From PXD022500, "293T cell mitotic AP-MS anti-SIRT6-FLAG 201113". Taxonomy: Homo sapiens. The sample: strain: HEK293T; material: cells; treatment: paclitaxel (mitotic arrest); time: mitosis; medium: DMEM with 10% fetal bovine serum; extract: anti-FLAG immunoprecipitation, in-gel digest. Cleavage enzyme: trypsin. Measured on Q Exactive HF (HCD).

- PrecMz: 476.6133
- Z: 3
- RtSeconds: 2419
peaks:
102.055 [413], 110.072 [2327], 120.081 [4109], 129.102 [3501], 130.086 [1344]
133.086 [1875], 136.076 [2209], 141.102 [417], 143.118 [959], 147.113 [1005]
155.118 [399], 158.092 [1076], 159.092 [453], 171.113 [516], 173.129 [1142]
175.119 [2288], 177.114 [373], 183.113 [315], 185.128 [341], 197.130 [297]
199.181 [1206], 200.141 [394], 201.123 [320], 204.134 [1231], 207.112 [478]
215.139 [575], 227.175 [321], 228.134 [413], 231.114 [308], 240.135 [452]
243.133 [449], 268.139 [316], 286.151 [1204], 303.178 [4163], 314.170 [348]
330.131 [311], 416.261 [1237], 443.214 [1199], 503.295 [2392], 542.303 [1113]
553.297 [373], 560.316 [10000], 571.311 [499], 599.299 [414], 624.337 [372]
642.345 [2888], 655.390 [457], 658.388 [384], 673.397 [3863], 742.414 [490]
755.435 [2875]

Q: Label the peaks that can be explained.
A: immonium E at 102.055 | int. LG-CO at 143.118 | y1-NH3 at 158.092 | int. LG at 171.113 | int. SI-CO at 173.129 | y1 at 175.119 | b2-NH3 at 183.113 | int. AI at 185.128 | int. IL-CO at 199.181 | b2 at 200.141 | int. SI at 201.123 | int. LE-CO at 215.139 | int. IL at 227.175 | int. LE at 243.133 | y3-NH3 at 286.151 | y3 at 303.178 | int. EAI at 314.170 | int. EEA at 330.131 | y4 at 416.261 | int. LEEA at 443.214 | y5 at 503.295 | y6-H2O at 542.303 | b5-H2O at 553.297 | y6 at 560.316 | b5 at 571.311 | b6-H2O at 624.337 | b6 at 642.345 | y7-H2O at 655.390 | y7 at 673.397 | b7 at 755.435

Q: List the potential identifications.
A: AKLEEAILGSIGAR
Probability: 0.98

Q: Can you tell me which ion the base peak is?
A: Identity of m/z 560.316: y6 - the last 6 residues (GSIGAR), charge 1+.

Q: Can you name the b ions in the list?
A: b2, b5, b6 and b7.